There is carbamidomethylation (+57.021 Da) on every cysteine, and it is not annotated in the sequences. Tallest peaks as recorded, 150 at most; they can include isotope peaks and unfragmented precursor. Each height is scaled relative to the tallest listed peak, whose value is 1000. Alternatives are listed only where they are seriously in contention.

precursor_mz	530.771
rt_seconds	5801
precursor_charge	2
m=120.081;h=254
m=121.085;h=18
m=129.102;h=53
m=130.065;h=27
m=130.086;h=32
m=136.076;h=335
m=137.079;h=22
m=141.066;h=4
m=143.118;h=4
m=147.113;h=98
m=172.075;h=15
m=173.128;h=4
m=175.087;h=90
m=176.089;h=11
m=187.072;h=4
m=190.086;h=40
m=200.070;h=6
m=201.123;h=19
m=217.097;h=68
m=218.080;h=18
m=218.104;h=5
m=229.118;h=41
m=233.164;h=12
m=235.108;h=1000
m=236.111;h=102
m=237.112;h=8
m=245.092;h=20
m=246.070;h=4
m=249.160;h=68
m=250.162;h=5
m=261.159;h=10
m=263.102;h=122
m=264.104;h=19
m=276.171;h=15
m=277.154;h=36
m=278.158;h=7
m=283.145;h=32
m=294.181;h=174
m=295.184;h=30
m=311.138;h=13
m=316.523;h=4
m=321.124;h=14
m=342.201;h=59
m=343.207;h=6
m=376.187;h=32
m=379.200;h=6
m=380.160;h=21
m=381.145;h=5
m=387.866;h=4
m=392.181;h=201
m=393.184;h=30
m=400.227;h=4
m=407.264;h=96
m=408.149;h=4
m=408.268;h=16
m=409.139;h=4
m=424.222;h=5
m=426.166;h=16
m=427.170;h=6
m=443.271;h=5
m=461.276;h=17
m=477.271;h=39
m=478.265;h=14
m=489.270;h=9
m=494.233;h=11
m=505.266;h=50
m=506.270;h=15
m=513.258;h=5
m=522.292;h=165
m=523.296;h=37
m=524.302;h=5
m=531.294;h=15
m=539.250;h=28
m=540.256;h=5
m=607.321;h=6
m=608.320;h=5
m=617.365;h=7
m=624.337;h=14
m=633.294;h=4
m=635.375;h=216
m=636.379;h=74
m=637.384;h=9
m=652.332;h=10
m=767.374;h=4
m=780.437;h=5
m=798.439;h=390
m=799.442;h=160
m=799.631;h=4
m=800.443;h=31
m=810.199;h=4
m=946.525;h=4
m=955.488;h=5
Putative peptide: DFYIDLFK
Estimated probability: 0.99
Alternative assignments: none in contention
Mods: none
Elemental formula: C53H73N9O14
Calculated mass: 1059.5277 Da
Backbone bonds with an ion: 6 of 7
Source protein: C3/C5 convertase (si:ch1073-280e3.1, A0A8C4IF69)
Protein positions: 788-795
Measured neutral mass: 1059.527 Da
Order taken from the database: D1-F2
Matched peaks: imm F = 120.081 | imm F 13C = 121.085 | y1-H2O = 129.102 | y1-NH3 = 130.086 | imm Y = 136.076 | imm Y 13C = 137.079 | y1 = 147.113 | int. ID-CO = 201.123 | int. ID = 229.118 | int. LF-CO = 233.164 | a2 = 235.108 | a2 13C = 236.111 | a2 13C2 = 237.112 | b2-H2O = 245.092 | int. LF = 261.159 | b2 = 263.102 | b2 13C = 264.104 | y2-H2O = 276.171 | y2-NH3 = 277.154 | y2-NH3 13C = 278.158 | int. FY-CO = 283.145 | y2 = 294.181 | y2 13C = 295.184 | int. FY = 311.138 | int. IDL = 342.201 | int. IDL 13C = 343.207 | int. DLF = 376.187 | int. YID = 392.181 | int. YID 13C = 393.184 | y3 = 407.264 | y3 13C = 408.268 | int. FYI = 424.222 | b3 = 426.166 | b3 13C = 427.170 | int. IDLF = 489.270 | y4-NH3 = 505.266 | y4-NH3 13C = 506.270 | y4 = 522.292 | y4 13C = 523.296 | y4 13C2 = 524.302 | b4 = 539.250 | b4 13C = 540.256 | y5-H2O = 617.365 | y5 = 635.375 | y5 13C = 636.379 | y5 13C2 = 637.384 | y6 = 798.439 | y6 13C = 799.442 | y6 13C2 = 800.443

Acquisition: The sample derives from Dicentrarchus labrax. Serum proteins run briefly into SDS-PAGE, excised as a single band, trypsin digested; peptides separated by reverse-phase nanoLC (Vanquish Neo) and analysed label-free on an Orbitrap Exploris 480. Digestion protease: trypsin. Mass spectrometer used: Orbitrap Exploris 480.